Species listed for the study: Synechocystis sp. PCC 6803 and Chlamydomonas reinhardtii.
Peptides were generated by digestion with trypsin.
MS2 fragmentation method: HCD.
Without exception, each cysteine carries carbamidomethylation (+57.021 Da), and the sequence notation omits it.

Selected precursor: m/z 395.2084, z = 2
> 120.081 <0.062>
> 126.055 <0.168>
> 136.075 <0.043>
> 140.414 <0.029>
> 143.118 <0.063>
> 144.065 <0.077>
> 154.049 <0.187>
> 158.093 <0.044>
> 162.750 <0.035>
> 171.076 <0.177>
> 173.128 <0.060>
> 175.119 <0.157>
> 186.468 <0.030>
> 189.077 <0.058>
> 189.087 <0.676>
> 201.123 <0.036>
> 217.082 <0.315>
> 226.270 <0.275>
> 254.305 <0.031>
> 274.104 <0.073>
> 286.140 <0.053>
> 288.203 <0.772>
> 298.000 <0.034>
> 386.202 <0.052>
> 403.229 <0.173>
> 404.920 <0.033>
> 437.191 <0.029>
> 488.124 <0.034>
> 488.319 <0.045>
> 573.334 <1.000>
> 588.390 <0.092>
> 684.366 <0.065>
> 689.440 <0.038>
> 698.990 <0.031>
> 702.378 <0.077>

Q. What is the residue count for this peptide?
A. The peptide has 7 residues.

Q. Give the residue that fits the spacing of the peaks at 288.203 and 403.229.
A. They sit 115.026 apart, and that matches aspartate (D) (residue mass 115.027).

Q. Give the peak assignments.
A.
m/z 158.093: y1-NH3
m/z 175.119: y1
m/z 189.087: a2
m/z 217.082: b2
m/z 274.104: b3
m/z 286.140: int. GID
m/z 288.203: y2
m/z 386.202: parent-H2O++
m/z 403.229: y3
m/z 573.334: y5
m/z 684.366: y6-H2O
m/z 702.378: y6

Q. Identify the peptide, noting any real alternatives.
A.
1. SEGIDLR	0.99

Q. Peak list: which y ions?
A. y1, y2, y3, y5 and y6.